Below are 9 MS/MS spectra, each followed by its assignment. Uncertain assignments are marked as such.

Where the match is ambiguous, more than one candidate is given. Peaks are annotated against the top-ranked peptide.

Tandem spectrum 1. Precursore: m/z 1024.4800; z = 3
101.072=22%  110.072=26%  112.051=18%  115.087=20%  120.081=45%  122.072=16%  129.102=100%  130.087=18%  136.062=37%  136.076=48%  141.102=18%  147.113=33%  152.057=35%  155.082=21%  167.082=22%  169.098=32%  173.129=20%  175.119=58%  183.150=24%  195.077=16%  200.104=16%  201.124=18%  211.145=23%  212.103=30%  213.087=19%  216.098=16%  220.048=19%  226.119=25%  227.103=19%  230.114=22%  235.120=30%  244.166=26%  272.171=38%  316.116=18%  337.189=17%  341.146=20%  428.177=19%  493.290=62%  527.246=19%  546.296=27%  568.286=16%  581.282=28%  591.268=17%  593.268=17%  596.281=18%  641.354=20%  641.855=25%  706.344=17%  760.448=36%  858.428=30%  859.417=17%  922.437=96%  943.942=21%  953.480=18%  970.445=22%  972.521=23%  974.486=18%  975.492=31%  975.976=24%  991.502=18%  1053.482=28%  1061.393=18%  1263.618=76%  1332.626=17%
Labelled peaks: 175.119 is y1 +R, 596.281 is y5, 922.437 is y8 +PTQ, 1053.482 is y9 +M, 527.246 is y9^2, 1263.618 is y11 +PI, 155.082 is b2 +GP, 591.268 is b5 +LRS[+79.9663], 858.428 is b8 +PGL, 493.290 is b5-98, 760.448 is b8-98, 972.521 is b10-98, 943.942 is b17-18^2, 428.177 is internal PDTN, 101.072 is immonium Q, 136.076 is immonium Y
Likeliest peptide: GPLRS[+79.9663]PGLPDTNVKQS[+79.9663]PIMPTQGYSNR as its M+1 isotope [0.90]
Share of listed intensity explained: 34%
Protein match: Uncharacterized protein (NCU05575, Q7S6Y8)
Position in protein: 957-983
Taxon: Neurospora crassa
Order not fixed by the main ion series: G1-P2, L3-S5, P6-L8, P9-S16, P17-I18, P20-Q22, G23-N26

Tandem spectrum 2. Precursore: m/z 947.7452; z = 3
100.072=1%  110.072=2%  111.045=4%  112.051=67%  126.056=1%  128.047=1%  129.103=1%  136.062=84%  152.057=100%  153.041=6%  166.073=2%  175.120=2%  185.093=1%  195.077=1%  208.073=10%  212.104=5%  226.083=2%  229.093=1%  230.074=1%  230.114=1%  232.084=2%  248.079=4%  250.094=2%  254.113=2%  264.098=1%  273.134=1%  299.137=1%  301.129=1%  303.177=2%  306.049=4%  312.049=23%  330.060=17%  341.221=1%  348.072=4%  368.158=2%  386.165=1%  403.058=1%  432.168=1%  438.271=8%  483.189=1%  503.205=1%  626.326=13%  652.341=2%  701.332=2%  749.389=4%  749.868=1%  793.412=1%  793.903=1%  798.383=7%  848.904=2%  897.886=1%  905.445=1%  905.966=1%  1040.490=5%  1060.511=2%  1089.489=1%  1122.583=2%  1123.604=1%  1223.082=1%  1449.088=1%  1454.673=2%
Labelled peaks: 175.120 is y1 +R, 303.177 is y2 +Q, 626.326 is y5 +PPE, 1089.489 is y20^2, 212.104 is b2 +NP, 299.137 is b3 +S, 386.165 is b4 +S, 432.168 is y7-17^2, 1040.490 is y20-98^2, 195.077 is b2-17, 368.158 is b4-18, 483.189 is b5-17
Likeliest peptide: NPSSNYPSSPQQQGGTSSRSS[+79.9663]PPEQR as its M+1 isotope [0.45]; else NPSSNYPSS[+79.9663]PQQQGGTSSRSSPPEQR as its M+1 isotope [0.10]; else NPSSNYPSSPQQQGGTSSRS[+79.9663]SPPEQR as its M+1 isotope [0.10]; else NPSSNYPSSPQQQGGTSS[+79.9663]RSSPPEQR as its M+1 isotope [0.05]
The doubt is over which residue is modified.

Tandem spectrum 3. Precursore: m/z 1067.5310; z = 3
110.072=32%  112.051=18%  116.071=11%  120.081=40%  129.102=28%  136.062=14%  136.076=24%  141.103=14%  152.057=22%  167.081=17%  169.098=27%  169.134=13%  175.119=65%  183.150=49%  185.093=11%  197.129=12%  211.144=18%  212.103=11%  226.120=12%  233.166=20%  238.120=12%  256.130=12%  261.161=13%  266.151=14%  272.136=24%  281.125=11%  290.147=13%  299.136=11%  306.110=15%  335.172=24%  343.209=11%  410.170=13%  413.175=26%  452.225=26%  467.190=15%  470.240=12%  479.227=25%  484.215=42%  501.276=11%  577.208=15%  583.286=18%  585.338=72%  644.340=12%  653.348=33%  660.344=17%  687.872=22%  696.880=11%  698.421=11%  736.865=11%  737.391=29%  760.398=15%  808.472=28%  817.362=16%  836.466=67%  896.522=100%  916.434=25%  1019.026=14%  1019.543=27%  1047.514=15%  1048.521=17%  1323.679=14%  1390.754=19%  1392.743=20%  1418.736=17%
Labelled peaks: 175.119 is y1 +R, 290.147 is y2 +D, 585.338 is y5 +PVV, 698.421 is y6 +L, 896.522 is y8 +PT, 272.136 is b2 +RD, 470.240 is b4 +PT, 737.391 is b7 +PAV, 836.466 is b8 +V, 660.344 is b13^2, 1418.736 is b14 +V, 736.865 is y14-98^2, 452.225 is b4-18, 808.472 is a8, 1390.754 is a14, 281.125 is internal PSN-18, 299.136 is internal PSN, 484.215 is internal PSNNA, 583.286 is internal PSNNAV
Likeliest peptide: RDPTPAVVPSNNAVPIPS[+79.9663]GTAT[+79.9663]PTLPVVDR as its M+2 isotope [0.40]; else RDPTPAVVPSNNAVPIPSGT[+79.9663]AT[+79.9663]PTLPVVDR as its M+2 isotope [0.35]; else RDPTPAVVPSNNAVPIPS[+79.9663]GT[+79.9663]ATPTLPVVDR as its M+2 isotope [0.10]
The doubt is over which residue is modified.
Protein match: Enhancer of mRNA-decapping protein 3 (NCU00427, Q7RXT2)
Position in protein: 147-176
Taxon: Neurospora crassa

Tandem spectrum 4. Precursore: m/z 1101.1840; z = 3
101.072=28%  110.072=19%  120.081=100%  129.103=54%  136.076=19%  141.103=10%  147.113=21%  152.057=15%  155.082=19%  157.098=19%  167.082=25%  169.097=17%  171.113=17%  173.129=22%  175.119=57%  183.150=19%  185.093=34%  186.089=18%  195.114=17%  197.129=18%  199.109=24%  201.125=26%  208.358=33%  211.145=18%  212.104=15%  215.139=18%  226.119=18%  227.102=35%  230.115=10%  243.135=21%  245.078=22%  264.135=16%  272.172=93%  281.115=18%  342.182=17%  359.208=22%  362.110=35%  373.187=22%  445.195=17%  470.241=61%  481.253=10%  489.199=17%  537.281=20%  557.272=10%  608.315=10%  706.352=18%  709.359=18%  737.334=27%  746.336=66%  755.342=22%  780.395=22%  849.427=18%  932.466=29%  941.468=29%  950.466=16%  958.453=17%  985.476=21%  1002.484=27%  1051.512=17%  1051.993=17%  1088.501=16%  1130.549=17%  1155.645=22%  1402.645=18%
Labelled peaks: 175.119 is y1 +R, 537.281 is y4 +SFQ, 608.315 is y5 +A, 709.359 is y6 +T, 780.395 is y7 +A, 157.098 is b2 +GV, 849.427 is y8-98, 950.466 is y9-98, 1051.512 is y10-98, 755.342 is y14-98^2, 129.103 is a2, 342.182 is internal PPF, 362.110 is internal PPS[+79.9663], 373.187 is internal PFQ, 470.241 is internal PPFQ, 101.072 is immonium Q, 120.081 is immonium F
Likeliest peptide: GVGIQQGLPSSISPPFQPPS[+79.9663]PTTS[+79.9663]ATASFQR as its M+1 isotope [0.35]; else GVGIQQGLPSSIS[+79.9663]PPFQPPSPTTS[+79.9663]ATASFQR as its M+1 isotope [0.05]
The doubt is over which residue is modified.

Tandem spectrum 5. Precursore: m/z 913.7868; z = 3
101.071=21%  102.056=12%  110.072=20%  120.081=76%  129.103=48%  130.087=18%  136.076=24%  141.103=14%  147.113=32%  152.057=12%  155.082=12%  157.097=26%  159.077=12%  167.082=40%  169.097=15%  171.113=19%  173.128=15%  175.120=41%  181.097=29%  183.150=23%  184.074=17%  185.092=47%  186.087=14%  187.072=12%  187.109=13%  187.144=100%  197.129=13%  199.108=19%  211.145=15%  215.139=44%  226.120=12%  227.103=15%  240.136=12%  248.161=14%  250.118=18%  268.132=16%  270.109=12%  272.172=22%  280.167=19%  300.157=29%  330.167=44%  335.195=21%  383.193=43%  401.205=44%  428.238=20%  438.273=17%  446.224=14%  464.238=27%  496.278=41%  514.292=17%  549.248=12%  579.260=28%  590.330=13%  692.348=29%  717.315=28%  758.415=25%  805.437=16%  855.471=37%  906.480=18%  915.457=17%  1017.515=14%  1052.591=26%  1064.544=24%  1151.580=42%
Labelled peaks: 147.113 is y1 +K, 248.161 is y2 +T, 335.195 is y3 +S, 464.238 is y4 +E, 579.260 is y5 +D, 692.348 is y6 +L, 805.437 is y7 +L, 906.480 is y8 +T, 1064.544 is y10 +GT, 1151.580 is y11 +S, 215.139 is b2 +TI, 330.167 is b3 +D, 401.205 is b4 +A, 514.292 is b5 +L, 129.103 is y1-18, 130.087 is y1-17, 446.224 is y4-18, 915.457 is y18-98^2, 197.129 is b2-18, 383.193 is b4-18, 496.278 is b5-18, 187.144 is a2, 157.097 is internal PS-28, 159.077 is internal GT, 167.082 is internal PS-18, 171.113 is internal LG, 181.097 is internal PT-18, 185.092 is internal PS, 186.087 is internal GQ, 187.072 is internal DA, 199.108 is internal PT, 300.157 is internal IDA, 101.071 is immonium Q, 102.056 is immonium E
Likeliest peptide: TIDALLGQNS[+79.9663]PTPSISGTTLLDESTK [0.60]; else TIDALLGQNSPT[+79.9663]PSISGTTLLDESTK [0.30]; else TIDALLGQNSPTPS[+79.9663]ISGTTLLDESTK [0.10]
The doubt is over which residue is modified.
Protein match: Phosphatidylserine decarboxylase proenzyme 1, mitochondrial (PSD1, Q1K800)
Position in protein: 234-259
Taxon: Neurospora crassa

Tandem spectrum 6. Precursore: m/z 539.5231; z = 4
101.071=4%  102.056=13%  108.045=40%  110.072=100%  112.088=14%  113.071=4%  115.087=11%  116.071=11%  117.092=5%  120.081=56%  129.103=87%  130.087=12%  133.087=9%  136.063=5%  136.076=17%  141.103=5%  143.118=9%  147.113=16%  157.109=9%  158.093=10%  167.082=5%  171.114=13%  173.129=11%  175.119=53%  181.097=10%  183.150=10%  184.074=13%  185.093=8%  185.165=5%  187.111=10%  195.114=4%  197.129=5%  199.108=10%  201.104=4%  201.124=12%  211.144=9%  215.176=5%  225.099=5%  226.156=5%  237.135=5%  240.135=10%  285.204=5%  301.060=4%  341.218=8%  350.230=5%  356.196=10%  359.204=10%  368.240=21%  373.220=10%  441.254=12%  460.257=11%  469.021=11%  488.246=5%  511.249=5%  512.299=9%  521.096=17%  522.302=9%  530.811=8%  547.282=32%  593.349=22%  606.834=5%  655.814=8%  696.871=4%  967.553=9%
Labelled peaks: 175.119 is y1 +R, 373.220 is y3 +PT, 187.111 is y3^2, 460.257 is y4 +S, 547.282 is y5 +S, 285.204 is b2 +RK, 157.109 is y1-18, 158.093 is y1-17, 356.196 is y3-17, 368.240 is b3-18, 606.834 is b11-18^2, 102.056 is immonium E, 110.072 is immonium H, 112.088 is immonium R-17
Likeliest peptide: RKTPPIHVN[+0.9840]GEPT[+79.9663]VSSPTR as its M+1 isotope [0.45]

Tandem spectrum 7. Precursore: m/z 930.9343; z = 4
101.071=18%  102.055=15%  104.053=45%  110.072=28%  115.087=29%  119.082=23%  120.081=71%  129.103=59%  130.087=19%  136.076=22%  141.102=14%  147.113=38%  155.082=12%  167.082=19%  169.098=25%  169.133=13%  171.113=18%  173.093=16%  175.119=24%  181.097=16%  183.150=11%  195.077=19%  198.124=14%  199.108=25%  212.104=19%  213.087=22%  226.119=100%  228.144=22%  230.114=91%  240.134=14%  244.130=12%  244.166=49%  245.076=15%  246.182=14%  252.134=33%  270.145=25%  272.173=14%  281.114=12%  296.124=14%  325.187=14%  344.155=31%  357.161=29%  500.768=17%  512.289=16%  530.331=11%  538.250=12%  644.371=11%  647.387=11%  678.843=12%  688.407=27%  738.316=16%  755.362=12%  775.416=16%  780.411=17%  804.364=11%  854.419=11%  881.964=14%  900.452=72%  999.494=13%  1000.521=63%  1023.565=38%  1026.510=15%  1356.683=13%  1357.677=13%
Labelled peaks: 147.113 is y1 +K, 246.182 is y2 +V, 530.331 is y5 +GVQ, 644.371 is y6 +N, 775.416 is y7 +M, 1000.521 is y9 +PQ, 500.768 is y9^2, 1356.683 is y12 +PQM, 678.843 is y12^2, 228.144 is b2 +RA, 804.364 is b15^2, 129.103 is y1-18, 130.087 is y1-17, 999.494 is y19-18^2, 755.362 is b15-98^2, 854.419 is b17-98^2, 252.134 is internal APT-18, 270.145 is internal APT, 357.161 is internal PQM, 101.071 is immonium Q, 102.055 is immonium E, 104.053 is immonium M, 1357.677 is y12 13C
Likeliest peptide: RAS[+79.9663]QAKLEDDGPTSAPTPATMGTPQMPQMNGVQVK as its M+1 isotope [0.50]; else RASQAKLEDDGPT[+79.9663]SAPTPATMGTPQMPQMNGVQVK as its M+1 isotope [0.20]; else RASQAKLEDDGPTS[+79.9663]APTPATMGTPQMPQMNGVQVK as its M+1 isotope [0.15]
The doubt is over which residue is modified.
Protein match: PTAB (ff-1, Q7RWZ1)
Position in protein: 742-776
Taxon: Neurospora crassa

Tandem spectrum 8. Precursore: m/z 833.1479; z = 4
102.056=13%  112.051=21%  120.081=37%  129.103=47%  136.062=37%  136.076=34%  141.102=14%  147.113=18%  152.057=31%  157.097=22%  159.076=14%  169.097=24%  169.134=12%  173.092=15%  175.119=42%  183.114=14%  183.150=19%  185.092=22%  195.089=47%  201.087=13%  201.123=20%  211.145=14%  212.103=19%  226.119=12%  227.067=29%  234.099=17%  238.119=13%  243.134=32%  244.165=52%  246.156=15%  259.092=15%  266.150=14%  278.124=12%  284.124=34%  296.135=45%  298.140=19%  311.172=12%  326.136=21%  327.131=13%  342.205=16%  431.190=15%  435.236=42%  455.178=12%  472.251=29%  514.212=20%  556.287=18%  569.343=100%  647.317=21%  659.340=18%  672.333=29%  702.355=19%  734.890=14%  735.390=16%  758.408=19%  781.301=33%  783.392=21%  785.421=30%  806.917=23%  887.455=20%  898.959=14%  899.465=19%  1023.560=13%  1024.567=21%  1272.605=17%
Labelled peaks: no assignments
Likeliest peptide: unknown

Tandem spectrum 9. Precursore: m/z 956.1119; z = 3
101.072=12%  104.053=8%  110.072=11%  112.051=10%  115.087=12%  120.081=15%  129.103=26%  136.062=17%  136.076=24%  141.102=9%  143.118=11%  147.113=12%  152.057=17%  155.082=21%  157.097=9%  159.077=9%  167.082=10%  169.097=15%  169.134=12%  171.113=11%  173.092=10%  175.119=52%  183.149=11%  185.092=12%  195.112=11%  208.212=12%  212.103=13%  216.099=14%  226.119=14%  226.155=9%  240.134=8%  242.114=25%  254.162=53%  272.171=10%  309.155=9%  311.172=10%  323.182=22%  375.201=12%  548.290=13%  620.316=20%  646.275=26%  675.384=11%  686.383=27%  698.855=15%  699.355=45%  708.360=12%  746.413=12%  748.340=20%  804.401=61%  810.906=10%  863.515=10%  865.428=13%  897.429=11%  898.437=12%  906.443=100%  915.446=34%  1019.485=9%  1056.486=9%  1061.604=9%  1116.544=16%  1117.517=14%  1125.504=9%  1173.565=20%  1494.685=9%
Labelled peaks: 175.119 is y1 +R, 620.316 is y5, 804.401 is y7 +PS, 1019.485 is y9 +SQ, 1116.544 is y10 +P, 1173.565 is y11 +G, 1494.685 is y14 +GTY, 254.162 is b2 +RP, 646.275 is b6, 323.182 is b3-98, 548.290 is b6-98, 865.428 is b9-98, 212.103 is internal GPG, 226.119 is internal PGA, 242.114 is internal GPS, 309.155 is internal GPGP, 311.172 is internal GPGV, 101.072 is immonium Q, 136.076 is immonium Y
Likeliest peptide: RPS[+79.9663]PGAPYGPGPGVGTYGPSQPSPYANR as its M+2 isotope [0.90]
Share of listed intensity explained: 37%
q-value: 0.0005
Protein match: pH-response regulator protein palI/prr-5 (prr-5, Q7SFN5)
Position in protein: 392-419
Taxon: Neurospora crassa
Order not fixed by the main ion series: R1-P2, S3-A6, P7-V14, G15-Y17, S20-Q21, P22-S23, P24-N27

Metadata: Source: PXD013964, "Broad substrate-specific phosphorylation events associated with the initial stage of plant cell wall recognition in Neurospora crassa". Species of origin: Neurospora crassa. The protease used was trypsin. Instrument: Q Exactive.